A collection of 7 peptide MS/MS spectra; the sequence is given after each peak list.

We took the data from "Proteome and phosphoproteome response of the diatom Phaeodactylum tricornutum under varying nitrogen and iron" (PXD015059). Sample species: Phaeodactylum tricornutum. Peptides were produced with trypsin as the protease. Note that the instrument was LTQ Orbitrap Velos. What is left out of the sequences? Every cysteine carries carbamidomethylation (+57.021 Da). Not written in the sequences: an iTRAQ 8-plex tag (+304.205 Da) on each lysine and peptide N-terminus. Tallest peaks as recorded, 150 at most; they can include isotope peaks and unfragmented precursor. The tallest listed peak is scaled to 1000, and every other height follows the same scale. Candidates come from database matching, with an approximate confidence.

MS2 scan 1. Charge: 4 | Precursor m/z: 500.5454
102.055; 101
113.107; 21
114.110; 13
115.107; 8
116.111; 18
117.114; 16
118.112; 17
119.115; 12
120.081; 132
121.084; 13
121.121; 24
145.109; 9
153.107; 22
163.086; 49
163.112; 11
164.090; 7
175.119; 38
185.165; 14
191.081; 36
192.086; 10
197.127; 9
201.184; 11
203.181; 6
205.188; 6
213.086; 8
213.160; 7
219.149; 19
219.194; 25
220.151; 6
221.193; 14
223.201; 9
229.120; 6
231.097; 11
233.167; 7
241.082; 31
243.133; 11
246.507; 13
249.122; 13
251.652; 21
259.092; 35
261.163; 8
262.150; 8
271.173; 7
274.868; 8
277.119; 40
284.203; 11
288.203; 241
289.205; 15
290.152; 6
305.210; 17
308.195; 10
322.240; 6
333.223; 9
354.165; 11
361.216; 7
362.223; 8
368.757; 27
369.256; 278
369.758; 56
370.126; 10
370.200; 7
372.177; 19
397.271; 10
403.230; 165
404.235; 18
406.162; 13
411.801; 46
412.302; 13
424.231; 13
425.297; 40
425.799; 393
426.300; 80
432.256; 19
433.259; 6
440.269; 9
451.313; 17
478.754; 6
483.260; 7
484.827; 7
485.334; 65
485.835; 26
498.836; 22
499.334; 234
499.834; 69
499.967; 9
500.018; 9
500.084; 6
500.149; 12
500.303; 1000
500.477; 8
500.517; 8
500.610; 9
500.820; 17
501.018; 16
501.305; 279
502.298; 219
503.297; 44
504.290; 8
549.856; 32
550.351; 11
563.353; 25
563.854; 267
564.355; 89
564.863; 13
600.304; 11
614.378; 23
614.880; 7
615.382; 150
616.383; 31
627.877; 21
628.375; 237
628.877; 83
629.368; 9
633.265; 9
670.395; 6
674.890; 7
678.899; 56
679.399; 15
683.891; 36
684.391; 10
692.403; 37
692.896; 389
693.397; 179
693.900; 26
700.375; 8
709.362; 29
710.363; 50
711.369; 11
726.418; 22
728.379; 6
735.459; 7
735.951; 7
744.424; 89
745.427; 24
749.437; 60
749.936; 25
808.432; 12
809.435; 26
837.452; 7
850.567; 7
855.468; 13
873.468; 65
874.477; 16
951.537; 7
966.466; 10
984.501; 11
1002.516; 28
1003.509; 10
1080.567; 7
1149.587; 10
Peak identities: 175.119 y1 +R, 288.203 y2 +L, 403.230 y3 +D, 502.298 y4 +V, 251.652 y4++, 615.382 y5 +L, 308.195 y5++, 744.424 y6 +E, 873.468 y7 +E, 1002.516 y8 +E, 1149.587 y9 +F, 369.256 b1++ +K, 425.799 b2++ +L, 563.854 b4++ +FE, 628.375 b5++ +E, 692.896 b6++ +E, 749.437 b7++ +L, 271.173 y2-NH3, 726.418 y6-H2O, 855.468 y7-H2O, 984.501 y8-H2O, 683.891 b6-H2O++, 185.165 internal LV-CO, 213.160 internal LV, 229.120 internal DL, 231.097 internal EE-CO, 241.082 internal EE-H2O, 243.133 internal EL, 249.122 internal FE-CO, 259.092 internal EE, 277.119 internal FE, 354.165 internal EEL-H2O, 372.177 internal EEL, 406.162 internal FEE, 102.055 imm E, 305.210 intact tag, 113.107 reporter ion, 114.110 reporter ion, 115.107 reporter ion, 116.111 reporter ion, 117.114 reporter ion, 118.112 reporter ion, 119.115 reporter ion, 121.121 reporter ion, 289.205 y2 isotope, 369.758 b1++ isotope, 404.235 y3 isotope, 426.300 b2++ isotope, 503.297 y4 isotope, 564.355 b4++ isotope, 616.383 y5 isotope, 628.877 b5++ isotope, 684.391 b6-H2O++ isotope, 693.397 b6++ isotope, 693.900 b6++ 2nd isotope, 745.427 y6 isotope, 749.936 b7++ isotope, 874.477 y7 isotope
Sequence: KLFEEELVDLR - 99%
Explained intensity: 56%
Source protein: Calponin-homology (CH) domain-containing protein (PHATRDRAFT_45285, B7FX51)
Location: 388-398

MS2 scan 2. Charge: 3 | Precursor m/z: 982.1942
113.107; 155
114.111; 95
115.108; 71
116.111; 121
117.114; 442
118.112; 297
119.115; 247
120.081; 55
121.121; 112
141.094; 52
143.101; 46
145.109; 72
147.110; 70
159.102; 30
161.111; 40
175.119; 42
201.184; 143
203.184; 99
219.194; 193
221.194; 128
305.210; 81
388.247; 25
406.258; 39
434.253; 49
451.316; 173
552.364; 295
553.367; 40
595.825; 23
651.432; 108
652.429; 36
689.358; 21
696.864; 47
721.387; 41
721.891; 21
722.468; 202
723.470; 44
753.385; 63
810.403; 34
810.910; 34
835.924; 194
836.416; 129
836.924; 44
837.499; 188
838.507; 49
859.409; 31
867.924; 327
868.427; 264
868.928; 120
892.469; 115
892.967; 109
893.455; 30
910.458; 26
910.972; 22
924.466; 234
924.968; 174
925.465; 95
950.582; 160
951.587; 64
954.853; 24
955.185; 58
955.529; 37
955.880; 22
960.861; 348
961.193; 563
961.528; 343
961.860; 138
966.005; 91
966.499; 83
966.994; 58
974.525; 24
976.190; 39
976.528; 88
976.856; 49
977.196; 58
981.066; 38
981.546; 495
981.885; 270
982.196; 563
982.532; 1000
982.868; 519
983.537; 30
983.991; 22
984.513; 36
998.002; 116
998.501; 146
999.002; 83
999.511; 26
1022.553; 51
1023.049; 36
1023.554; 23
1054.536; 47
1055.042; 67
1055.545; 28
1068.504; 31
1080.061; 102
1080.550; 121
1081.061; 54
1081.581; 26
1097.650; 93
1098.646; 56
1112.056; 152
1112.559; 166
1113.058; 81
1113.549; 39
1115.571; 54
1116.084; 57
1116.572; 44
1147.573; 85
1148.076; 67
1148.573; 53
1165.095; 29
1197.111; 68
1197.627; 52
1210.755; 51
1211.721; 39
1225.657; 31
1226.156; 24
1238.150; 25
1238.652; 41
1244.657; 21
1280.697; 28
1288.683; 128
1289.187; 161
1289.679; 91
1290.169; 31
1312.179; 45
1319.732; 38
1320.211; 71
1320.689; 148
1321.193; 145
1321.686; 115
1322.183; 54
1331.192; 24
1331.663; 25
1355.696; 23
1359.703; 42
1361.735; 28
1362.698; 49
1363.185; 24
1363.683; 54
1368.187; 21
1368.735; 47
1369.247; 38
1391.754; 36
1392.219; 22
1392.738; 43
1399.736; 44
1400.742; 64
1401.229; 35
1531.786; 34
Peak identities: 451.316 y1 +K, 552.364 y2 +T, 651.432 y3 +V, 722.468 y4 +A, 837.499 y5 +D, 950.582 y6 +L, 1097.650 y7 +F, 1210.755 y8 +L, 406.258 b1 +T, 1022.553 b6, 595.825 b8++ +PA, 753.385 b10++ +WE, 810.403 b11++ +N, 867.924 b12++ +D, 924.466 b13++ +L, 998.002 b14++ +F, 1054.536 b15++ +L, 1112.056 b16++ +D, 1147.573 b17++ +A, 1197.111 b18++ +V, 1359.703 b9-NH3, 859.409 b12-NH3++, 1238.652 b19-H2O++, 960.861 parent-CH4SO+++, 976.190 parent-H2O+++, 976.528 parent-NH3+++, 982.196 parent+++, 305.210 intact tag, 113.107 reporter ion, 114.111 reporter ion, 115.108 reporter ion, 116.111 reporter ion, 117.114 reporter ion, 118.112 reporter ion, 119.115 reporter ion, 121.121 reporter ion, 553.367 y2 isotope, 723.470 y4 isotope, 810.910 b11++ isotope, 838.507 y5 isotope, 868.427 b12++ isotope, 868.928 b12++ 2nd isotope, 924.968 b13++ isotope, 925.465 b13++ 2nd isotope, 951.587 y6 isotope, 961.193 parent-CH4SO+++ isotope, 961.528 parent-CH4SO+++ 2nd isotope, 961.860 parent-CH4SO+++ 3rd isotope, 976.856 parent-NH3+++ isotope, 977.196 parent-NH3+++ 2nd isotope, 982.532 parent+++ isotope, 982.868 parent+++ 2nd isotope, 998.501 b14++ isotope, 999.002 b14++ 2nd isotope, 999.511 b14++ 3rd isotope, 1023.554 b6 isotope, 1055.042 b15++ isotope, 1055.545 b15++ 2nd isotope, 1098.646 y7 isotope, 1112.559 b16++ isotope, 1113.058 b16++ 2nd isotope, 1148.076 b17++ isotope, 1148.573 b17++ 2nd isotope
Sequence: TM[Oxidation]IERAPAWENDLFLDAVTK - 99%
Explained intensity: 63%
Source protein: Clathrin heavy chain (CHC, B7G4Y3)
Location: 1388-1407

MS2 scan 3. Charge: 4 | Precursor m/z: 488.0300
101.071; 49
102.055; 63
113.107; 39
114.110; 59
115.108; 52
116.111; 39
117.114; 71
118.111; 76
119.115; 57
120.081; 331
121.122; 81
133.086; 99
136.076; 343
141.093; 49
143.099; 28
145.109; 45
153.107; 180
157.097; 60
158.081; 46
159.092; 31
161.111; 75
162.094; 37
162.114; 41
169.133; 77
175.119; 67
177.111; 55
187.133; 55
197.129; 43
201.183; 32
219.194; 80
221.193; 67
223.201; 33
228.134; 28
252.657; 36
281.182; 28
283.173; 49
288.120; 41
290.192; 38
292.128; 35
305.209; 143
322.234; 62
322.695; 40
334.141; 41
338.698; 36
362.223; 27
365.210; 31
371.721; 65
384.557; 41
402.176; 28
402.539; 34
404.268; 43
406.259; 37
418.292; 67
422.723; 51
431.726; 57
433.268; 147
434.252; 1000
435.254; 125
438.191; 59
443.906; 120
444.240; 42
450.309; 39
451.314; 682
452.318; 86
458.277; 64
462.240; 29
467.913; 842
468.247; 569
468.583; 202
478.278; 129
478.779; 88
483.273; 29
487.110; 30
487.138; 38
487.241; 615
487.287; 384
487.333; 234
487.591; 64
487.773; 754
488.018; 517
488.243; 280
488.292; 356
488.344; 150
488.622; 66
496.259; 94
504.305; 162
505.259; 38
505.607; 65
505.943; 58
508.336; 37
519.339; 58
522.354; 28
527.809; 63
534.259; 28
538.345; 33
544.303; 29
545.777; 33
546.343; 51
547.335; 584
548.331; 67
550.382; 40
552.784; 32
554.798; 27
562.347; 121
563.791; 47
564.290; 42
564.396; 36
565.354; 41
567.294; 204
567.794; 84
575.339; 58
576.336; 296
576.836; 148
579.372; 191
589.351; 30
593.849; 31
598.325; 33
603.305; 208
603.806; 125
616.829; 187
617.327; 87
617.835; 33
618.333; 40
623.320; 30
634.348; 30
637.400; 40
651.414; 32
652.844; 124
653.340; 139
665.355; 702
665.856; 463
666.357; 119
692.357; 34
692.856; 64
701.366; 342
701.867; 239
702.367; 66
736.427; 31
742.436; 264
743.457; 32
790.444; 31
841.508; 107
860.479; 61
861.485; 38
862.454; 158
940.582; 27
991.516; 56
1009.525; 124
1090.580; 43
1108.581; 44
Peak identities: 451.314 y1 +K, 579.372 y2 +Q, 290.192 y2++, 742.436 y3 +Y, 371.721 y3++, 841.508 y4 +V, 940.582 y5 +V, 433.268 b1 +Q, 504.305 b2 +A, 575.339 b3 +A, 862.454 b6 +TAD, 1009.525 b7 +F, 1108.581 b8 +V, 562.347 y2-NH3, 991.516 b7-H2O, 1090.580 b8-H2O, 101.071 imm Q, 136.076 imm Y, 305.209 intact tag, 113.107 reporter ion, 114.110 reporter ion, 115.108 reporter ion, 116.111 reporter ion, 117.114 reporter ion, 118.111 reporter ion, 119.115 reporter ion, 121.122 reporter ion, 452.318 y1 isotope
Sequence: QAATADFVVYQK - 99%
Explained intensity: 19%
Source protein: Serine hydroxymethyltransferase (PTTT1_LOCUS3759, A0A8J9SY72)
Location: 191-202

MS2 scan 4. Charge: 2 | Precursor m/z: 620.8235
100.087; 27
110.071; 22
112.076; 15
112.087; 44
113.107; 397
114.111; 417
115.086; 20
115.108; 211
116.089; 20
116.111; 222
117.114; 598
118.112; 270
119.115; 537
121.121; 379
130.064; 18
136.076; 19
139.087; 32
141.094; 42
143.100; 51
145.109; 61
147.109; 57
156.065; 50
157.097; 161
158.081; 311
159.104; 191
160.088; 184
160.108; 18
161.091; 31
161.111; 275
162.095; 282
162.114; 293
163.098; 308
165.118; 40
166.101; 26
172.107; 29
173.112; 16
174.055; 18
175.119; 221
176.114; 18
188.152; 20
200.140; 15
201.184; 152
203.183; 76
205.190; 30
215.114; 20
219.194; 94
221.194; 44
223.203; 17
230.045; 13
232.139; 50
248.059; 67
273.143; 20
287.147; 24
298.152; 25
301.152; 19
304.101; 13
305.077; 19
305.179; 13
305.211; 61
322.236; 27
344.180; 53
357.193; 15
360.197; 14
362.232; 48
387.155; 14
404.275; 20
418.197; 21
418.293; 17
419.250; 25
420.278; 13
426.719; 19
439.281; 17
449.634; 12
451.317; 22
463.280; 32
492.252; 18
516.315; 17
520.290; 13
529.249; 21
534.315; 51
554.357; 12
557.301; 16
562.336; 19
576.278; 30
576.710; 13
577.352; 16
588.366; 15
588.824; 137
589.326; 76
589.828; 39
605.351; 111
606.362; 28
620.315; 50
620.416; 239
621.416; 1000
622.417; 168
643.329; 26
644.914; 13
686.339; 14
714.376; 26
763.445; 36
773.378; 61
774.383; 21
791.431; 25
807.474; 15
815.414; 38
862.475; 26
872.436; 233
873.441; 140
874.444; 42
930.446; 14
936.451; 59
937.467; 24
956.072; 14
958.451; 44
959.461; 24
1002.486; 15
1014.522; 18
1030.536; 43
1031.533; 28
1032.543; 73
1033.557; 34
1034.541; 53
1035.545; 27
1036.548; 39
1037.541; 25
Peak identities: 175.119 y1 +R, 232.139 y2 +G, 362.232 b1 +G, 463.280 b2 +T, 534.315 b3 +A, 605.351 b4 +A, 791.431 b5 +W, 862.475 b6 +A, 215.114 y2-NH3, 643.329 y6-CH4SO, 815.414 y8-CH4SO, 588.824 parent-CH4SO++, 112.087 imm R-NH3, 305.211 intact tag, 113.107 reporter ion, 114.111 reporter ion, 115.108 reporter ion, 116.111 reporter ion, 117.114 reporter ion, 118.112 reporter ion, 119.115 reporter ion, 121.121 reporter ion, 589.326 parent-CH4SO++ isotope, 589.828 parent-CH4SO++ 2nd isotope
Sequence: GTAAWAM[Oxidation]GR - 90%
Explained intensity: 39%
Source protein: Delta-9-desaturase (d9, Q2TNU7)
Location: 294-302

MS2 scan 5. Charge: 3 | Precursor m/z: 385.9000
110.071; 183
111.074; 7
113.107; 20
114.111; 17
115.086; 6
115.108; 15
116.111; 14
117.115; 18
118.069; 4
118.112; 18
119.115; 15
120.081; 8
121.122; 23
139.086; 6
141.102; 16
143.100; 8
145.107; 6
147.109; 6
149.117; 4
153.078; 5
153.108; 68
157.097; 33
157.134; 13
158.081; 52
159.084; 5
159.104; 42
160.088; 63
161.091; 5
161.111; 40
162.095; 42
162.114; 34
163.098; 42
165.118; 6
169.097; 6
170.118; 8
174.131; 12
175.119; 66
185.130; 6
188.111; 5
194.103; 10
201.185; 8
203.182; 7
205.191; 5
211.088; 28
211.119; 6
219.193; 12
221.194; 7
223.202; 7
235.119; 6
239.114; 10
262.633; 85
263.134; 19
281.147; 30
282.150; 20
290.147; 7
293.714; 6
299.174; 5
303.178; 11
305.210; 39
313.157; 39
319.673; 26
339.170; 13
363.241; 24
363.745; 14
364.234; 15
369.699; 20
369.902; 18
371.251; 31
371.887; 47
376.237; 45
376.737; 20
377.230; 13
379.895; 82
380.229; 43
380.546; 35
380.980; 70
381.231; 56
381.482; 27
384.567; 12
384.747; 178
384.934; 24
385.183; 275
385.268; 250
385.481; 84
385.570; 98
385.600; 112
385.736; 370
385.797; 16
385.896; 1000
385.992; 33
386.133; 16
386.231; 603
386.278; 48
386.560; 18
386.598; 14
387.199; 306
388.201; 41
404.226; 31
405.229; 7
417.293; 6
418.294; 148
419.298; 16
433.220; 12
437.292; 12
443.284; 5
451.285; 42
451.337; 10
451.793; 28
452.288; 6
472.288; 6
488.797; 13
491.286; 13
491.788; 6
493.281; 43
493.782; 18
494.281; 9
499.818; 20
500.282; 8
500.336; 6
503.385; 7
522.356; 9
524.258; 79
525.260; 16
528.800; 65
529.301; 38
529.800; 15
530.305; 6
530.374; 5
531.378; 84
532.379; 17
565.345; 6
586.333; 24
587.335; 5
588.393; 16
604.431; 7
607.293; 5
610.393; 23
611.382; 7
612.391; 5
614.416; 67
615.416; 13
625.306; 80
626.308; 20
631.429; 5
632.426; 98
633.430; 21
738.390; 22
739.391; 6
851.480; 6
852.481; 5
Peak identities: 175.119 y1 +R, 290.147 y2 +D, 194.103 y3++ +P, 524.258 y4 +H, 262.633 y4++, 625.306 y5 +T, 313.157 y5++, 738.390 y6 +L, 369.699 y6++, 418.294 b1 +L, 531.378 b2 +L, 632.426 b3 +T, 491.286 b6++ +HPD, 607.293 y5-H2O, 614.416 b3-H2O, 503.385 a2, 604.431 a3, 379.895 parent-H2O+++, 385.896 parent+++, 211.119 internal TH-CO, 235.119 internal HP, 239.114 internal TH, 110.071 imm H, 113.107 reporter ion, 114.111 reporter ion, 115.108 reporter ion, 116.111 reporter ion, 117.115 reporter ion, 118.112 reporter ion, 119.115 reporter ion, 121.122 reporter ion, 111.074 imm H isotope, 263.134 y4++ isotope, 380.229 parent-H2O+++ isotope, 386.231 parent+++ isotope, 419.298 b1 isotope, 491.788 b6++ isotope, 525.260 y4 isotope, 532.379 b2 isotope, 615.416 b3-H2O isotope, 626.308 y5 isotope, 633.430 b3 isotope, 739.391 y6 isotope
Sequence: LLTHPDR - 99%
Explained intensity: 46%
Source protein: Magnesium transporter (PHATRDRAFT_49420, B7GAJ0)
Location: 482-488

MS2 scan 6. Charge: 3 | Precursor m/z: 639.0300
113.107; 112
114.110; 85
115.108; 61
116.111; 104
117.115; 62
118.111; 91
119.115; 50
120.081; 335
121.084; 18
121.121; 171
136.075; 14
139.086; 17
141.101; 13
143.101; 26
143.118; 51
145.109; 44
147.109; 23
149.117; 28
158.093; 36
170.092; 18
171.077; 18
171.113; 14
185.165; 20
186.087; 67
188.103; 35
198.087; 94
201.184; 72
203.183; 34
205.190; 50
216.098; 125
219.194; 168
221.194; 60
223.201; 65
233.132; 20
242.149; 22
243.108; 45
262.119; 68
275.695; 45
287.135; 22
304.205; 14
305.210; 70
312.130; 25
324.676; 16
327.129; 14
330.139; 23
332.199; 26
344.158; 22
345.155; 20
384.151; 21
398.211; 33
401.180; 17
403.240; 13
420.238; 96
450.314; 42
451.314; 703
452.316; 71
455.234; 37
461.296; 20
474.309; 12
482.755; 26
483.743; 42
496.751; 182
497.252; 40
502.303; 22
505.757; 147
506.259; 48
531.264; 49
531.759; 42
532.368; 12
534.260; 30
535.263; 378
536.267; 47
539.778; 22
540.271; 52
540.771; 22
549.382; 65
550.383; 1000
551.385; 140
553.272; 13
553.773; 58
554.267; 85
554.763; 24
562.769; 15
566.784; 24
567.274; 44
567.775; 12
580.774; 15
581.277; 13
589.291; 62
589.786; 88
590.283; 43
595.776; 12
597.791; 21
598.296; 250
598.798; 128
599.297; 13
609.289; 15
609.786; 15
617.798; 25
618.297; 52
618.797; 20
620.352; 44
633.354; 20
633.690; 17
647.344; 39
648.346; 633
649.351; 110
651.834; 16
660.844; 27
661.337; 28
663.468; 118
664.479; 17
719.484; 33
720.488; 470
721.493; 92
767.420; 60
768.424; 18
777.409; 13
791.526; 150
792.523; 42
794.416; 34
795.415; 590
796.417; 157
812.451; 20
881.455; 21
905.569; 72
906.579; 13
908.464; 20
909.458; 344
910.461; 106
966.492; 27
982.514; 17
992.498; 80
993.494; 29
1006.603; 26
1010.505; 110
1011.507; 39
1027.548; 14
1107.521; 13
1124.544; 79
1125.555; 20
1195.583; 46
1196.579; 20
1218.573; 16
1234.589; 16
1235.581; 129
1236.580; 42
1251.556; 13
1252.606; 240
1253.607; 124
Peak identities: 451.314 y1 +K, 550.383 y2 +V, 275.695 y2++, 663.468 y3 +I, 720.488 y4 +G, 791.526 y5 +A, 905.569 y6 +N, 420.238 b1 +D, 535.263 b2 +D, 648.346 b3 +L, 795.415 b4 +F, 909.458 b5 +N, 1010.505 b6 +T, 1124.544 b7 +N, 1195.583 b8 +A, 1252.606 b9 +G, 777.409 b4-H2O, 992.498 b6-H2O, 1107.521 b7-NH3, 1234.589 b9-H2O, 1235.581 b9-NH3, 620.352 a3, 767.420 a4, 982.514 a6, 633.354 parent-NH3+++, 143.118 internal GI-CO, 158.093 internal NA-CO, 171.113 internal GI, 186.087 internal NA, 188.103 internal NT-CO, 198.087 internal NT-H2O, 216.098 internal NT, 242.149 internal AGI, 243.108 internal NAG, 262.119 internal FN, 287.135 internal TNA, 312.130 internal NTN-H2O, 330.139 internal NTN, 305.210 intact tag, 113.107 reporter ion, 114.110 reporter ion, 115.108 reporter ion, 116.111 reporter ion, 117.115 reporter ion, 118.111 reporter ion, 119.115 reporter ion, 121.121 reporter ion, 452.316 y1 isotope, 536.267 b2 isotope, 551.385 y2 isotope, 633.690 parent-NH3+++ isotope, 649.351 b3 isotope, 721.493 y4 isotope, 768.424 a4 isotope, 792.523 y5 isotope, 796.417 b4 isotope, 906.579 y6 isotope, 910.461 b5 isotope, 993.494 b6-H2O isotope, 1011.507 b6 isotope, 1125.555 b7 isotope, 1196.579 b8 isotope, 1236.580 b9-NH3 isotope, 1253.607 b9 isotope
Sequence: DDLFNTNAGIVK - 99%
Explained intensity: 69%
Source protein: malate dehydrogenase (PTTT1_LOCUS33336, A0A8J9SQU9)
Location: 50-61

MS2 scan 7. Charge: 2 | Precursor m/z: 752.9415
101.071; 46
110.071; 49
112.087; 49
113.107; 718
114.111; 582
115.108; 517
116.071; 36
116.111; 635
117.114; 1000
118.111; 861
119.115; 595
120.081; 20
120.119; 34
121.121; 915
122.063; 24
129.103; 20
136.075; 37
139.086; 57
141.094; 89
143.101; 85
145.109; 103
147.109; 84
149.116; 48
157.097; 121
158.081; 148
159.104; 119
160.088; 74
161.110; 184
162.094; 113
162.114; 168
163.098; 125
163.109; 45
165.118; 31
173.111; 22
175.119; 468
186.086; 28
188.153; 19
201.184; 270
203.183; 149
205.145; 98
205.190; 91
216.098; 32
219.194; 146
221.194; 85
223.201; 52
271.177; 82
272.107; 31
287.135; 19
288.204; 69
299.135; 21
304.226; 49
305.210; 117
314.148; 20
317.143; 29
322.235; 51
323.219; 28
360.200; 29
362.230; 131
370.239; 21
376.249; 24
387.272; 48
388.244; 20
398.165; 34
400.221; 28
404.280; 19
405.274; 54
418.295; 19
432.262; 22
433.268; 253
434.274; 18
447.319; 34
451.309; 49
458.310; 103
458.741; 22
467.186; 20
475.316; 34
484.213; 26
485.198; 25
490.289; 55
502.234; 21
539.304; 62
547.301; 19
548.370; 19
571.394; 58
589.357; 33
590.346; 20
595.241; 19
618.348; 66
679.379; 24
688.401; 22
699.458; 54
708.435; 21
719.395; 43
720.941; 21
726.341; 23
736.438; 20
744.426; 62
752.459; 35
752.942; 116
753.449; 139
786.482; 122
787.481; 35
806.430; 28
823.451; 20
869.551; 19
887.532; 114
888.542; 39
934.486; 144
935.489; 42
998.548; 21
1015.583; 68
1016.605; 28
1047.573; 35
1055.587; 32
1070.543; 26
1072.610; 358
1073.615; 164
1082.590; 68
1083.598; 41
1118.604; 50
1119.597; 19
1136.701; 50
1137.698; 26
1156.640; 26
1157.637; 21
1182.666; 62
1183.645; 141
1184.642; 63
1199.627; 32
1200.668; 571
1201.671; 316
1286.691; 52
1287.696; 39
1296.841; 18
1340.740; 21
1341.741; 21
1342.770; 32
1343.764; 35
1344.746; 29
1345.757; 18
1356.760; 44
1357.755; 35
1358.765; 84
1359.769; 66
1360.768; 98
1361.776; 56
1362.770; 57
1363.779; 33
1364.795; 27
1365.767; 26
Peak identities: 175.119 y1 +R, 288.204 y2 +L, 387.272 y3 +V, 458.310 y4 +A, 571.394 y5 +I, 699.458 y6 +Q, 786.482 y7 +S, 887.532 y8 +T, 1015.583 y9 +Q, 1072.610 y10 +G, 433.268 b1 +Q, 490.289 b2 +G, 618.348 b3 +Q, 719.395 b4 +T, 806.430 b5 +S, 934.486 b6 +Q, 1047.573 b7 +I, 1118.604 b8 +A, 271.177 y2-NH3, 370.239 y3-NH3, 998.548 y9-NH3, 1055.587 y10-NH3, 1200.668 b9-NH3, 405.274 a1, 590.346 a3, 744.426 parent-NH3++, 752.942 parent++, 287.135 internal GQT, 299.135 internal QTS-H2O, 317.143 internal QTS, 400.221 internal SQIA, 101.071 imm Q, 112.087 imm R-NH3, 305.210 intact tag, 113.107 reporter ion, 114.111 reporter ion, 115.108 reporter ion, 116.111 reporter ion, 117.114 reporter ion, 118.111 reporter ion, 119.115 reporter ion, 120.119 reporter ion, 121.121 reporter ion, 434.274 b1 isotope, 753.449 parent++ isotope, 787.481 y7 isotope, 888.542 y8 isotope, 935.489 b6 isotope, 1073.615 y10 isotope, 1201.671 b9-NH3 isotope
Sequence: QGQTSQIAVLR - 99%
Explained intensity: 66%
Source protein: Hexose transporter 1 (PTTT1_LOCUS12025, A0A8J9X0L5)
Location: 226-236